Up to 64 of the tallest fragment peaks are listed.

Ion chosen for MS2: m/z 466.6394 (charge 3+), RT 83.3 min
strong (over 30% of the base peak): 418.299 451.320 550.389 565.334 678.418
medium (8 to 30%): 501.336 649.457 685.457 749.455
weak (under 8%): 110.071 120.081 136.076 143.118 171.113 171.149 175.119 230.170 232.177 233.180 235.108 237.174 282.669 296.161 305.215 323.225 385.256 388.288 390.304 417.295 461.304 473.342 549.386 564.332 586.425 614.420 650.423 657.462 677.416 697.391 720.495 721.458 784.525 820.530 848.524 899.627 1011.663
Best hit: (+304.21)-LM(+15.99)LAVVK(+304.21)
Estimated confidence: 99%
Calculated mass: 1396.8973 Da | Precursor error: -0.7 ppm | Explained intensity: 87% | Measured neutral mass: 1396.896 Da
Annotated peaks: [(451.320, "y1 +K(+304.21)"), (550.389, "y2 +V"), (649.457, "y3 +V"), (720.495, "y4 +A"), (417.295, "y5^2 +L"), (418.299, "b1 +(+304.21)-L"), (565.334, "b2 +M(+15.99)"), (678.418, "b3 +L"), (749.455, "b4 +A"), (848.524, "b5 +V"), (501.336, "b2-64"), (614.420, "b3-64"), (685.457, "b4-64"), (784.525, "b5-64"), (390.304, "a1"), (650.423, "a3"), (721.458, "a4"), (820.530, "a5"), (143.118, "AV-28 internal"), (171.113, "AV internal"), (305.215, "tag ion")]

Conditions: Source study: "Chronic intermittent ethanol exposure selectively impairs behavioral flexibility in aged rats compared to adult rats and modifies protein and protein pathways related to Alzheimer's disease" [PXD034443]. Source organism: Rattus norvegicus. Recorded for this sample: material: hippocampus; time: young adult (8 weeks old at start); tmt mix: ethanol gavage and water gavage rats; fraction: 4. Enzyme used for proteolysis: trypsin. Which instrument? Q Exactive HF.